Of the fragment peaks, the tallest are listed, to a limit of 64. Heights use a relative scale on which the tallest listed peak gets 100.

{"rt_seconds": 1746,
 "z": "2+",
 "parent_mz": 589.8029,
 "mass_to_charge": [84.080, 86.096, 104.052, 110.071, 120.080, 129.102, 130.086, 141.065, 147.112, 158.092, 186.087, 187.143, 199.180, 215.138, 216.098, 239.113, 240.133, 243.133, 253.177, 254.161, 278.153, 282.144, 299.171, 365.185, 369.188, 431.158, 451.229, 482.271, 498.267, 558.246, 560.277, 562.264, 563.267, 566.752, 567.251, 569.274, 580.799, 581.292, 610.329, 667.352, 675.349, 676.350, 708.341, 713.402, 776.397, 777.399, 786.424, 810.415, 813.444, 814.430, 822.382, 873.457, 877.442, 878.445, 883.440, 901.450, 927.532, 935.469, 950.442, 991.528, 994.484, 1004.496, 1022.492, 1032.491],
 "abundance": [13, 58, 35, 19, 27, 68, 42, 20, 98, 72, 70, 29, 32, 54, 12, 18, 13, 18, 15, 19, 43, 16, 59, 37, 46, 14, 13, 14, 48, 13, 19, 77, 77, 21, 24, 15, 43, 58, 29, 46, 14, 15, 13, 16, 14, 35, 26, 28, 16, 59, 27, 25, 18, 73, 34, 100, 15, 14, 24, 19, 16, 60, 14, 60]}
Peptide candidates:
- RPDIQGFSMK (confidence 0.99)
Mods: none
Calculated mass: 1177.5914 Da
Precursor error: -0.1 ppm
Matched intensity: 47%
Observed mass: 1177.591 Da
Residues the ladder does not order: none
Identified fragments: 84.080 imm. K-17 | 86.096 imm. L/I | 104.052 imm. M | 120.080 imm. F | 129.102 y1-18 | 130.086 y1-17 | 147.112 y1 | 254.161 b2 | 278.153 y2 | 365.185 y3 | 369.188 b3 | 451.229 b8^2 | 482.271 b4 | 569.274 y5 | 580.799 parent-18^2 | 581.292 parent-17^2 | 610.329 b5 | 667.352 b6 | 810.415 y7 | 873.457 a8 | 883.440 b8-18 | 901.450 b8 | 1004.496 a9 | 1022.492 y9 | 1032.491 b9
Likely co-fragmented peptide: NALTTLPM[Oxidation]GGGK (2+, m/z 588.31): 186.087 b2 | 299.171 b3 | 562.264 y6 | 675.349 y7 | 776.397 y8 | 877.442 y9

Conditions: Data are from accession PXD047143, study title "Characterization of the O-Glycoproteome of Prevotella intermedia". Sample source (organism): Prevotella intermedia ATCC 25611 = DSM 20706. Sample details: strain: ATCC 25611. The digesting enzyme was trypsin. MS/MS acquired on Orbitrap Fusion Lumos.